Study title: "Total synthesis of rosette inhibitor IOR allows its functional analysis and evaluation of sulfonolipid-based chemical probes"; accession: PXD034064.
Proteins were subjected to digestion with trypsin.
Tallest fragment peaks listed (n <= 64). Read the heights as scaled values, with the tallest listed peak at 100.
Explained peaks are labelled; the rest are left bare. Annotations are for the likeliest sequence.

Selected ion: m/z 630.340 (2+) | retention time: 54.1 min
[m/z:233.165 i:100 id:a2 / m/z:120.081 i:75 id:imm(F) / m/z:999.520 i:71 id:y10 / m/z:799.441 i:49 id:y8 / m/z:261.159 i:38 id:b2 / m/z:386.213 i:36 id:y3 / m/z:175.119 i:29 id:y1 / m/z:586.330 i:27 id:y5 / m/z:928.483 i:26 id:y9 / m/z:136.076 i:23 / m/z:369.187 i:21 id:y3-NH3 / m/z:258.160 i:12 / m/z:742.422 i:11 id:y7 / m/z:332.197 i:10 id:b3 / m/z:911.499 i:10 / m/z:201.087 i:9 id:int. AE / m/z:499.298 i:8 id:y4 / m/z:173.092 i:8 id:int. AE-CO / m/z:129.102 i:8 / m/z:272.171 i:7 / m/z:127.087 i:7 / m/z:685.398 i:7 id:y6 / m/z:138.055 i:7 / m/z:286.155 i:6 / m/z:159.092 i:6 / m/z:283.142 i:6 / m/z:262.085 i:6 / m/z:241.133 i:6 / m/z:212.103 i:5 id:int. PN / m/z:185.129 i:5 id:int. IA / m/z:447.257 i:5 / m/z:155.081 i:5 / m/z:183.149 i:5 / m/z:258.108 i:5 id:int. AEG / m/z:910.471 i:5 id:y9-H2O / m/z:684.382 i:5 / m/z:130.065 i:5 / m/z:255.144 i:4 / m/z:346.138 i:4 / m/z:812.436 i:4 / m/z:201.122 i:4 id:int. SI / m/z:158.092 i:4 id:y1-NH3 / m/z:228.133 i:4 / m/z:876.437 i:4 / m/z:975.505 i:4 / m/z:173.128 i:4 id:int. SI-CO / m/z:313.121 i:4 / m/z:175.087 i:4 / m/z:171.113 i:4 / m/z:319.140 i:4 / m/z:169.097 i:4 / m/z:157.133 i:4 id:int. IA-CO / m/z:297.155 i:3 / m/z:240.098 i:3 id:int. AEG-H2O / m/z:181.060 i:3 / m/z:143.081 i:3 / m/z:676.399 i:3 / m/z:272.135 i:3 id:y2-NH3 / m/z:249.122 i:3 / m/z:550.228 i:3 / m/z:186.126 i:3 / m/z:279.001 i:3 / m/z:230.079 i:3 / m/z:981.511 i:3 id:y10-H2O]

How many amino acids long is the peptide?
12 residues long.

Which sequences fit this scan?
FIAEGGVSIPNR [99%]

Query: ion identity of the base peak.
m/z 233.165 is due to a2, that is, the first 2 residues (FI), charge 1+, minus CO.

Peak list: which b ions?
b2 and b3.

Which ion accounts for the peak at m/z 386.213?
The annotation at m/z 386.213 is y3, which stands for the last 3 residues (PNR), charge 1+.